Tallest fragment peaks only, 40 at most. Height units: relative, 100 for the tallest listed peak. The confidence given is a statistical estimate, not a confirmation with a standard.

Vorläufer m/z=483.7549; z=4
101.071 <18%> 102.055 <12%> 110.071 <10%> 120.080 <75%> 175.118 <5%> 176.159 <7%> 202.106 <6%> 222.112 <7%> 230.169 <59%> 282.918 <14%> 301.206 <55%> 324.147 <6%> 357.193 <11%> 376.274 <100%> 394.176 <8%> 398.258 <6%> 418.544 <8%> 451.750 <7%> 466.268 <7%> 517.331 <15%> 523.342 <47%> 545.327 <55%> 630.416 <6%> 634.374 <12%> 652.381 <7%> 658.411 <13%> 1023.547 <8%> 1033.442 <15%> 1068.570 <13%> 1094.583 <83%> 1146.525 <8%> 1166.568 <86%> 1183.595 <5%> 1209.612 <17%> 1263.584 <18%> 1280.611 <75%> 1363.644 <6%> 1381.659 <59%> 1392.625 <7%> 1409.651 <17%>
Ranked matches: {"(tmt)-APFLQIGGDNEFK(tmt) and a calcium ion in place of two protons (+37.947 Da), position not fixed by the fragments": "probable"}
Species: Nematostella vectensis
Peak identities: 376.274 (y(1)); 523.342 (y(2)); 652.381 (y(3)); 1033.442 (y(7)); 1146.525 (y(8)); 301.206 (b(1)); 398.258 (b(2)); 545.327 (b(3)); 658.411 (b(4)); 1166.568 (b(9)); 1280.611 (b(10)); 1409.651 (b(11)); 634.374 (y(3)-H2O); 1263.584 (b(10)-NH3); 1392.625 (b(11)-NH3); 517.331 (a(3)); 630.416 (a(4)); 1381.659 (a(11)); 101.071 (immonium Q); 102.055 (immonium E); 120.080 (immonium F); 230.169 (cleaved tag)

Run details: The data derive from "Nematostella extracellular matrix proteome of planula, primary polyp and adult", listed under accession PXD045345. Source organism: Nematostella vectensis. The sample: material: decellularized mesoglea (extracellular matrix). Digest: trypsin. The experiment used Q Exactive as its mass spectrometer.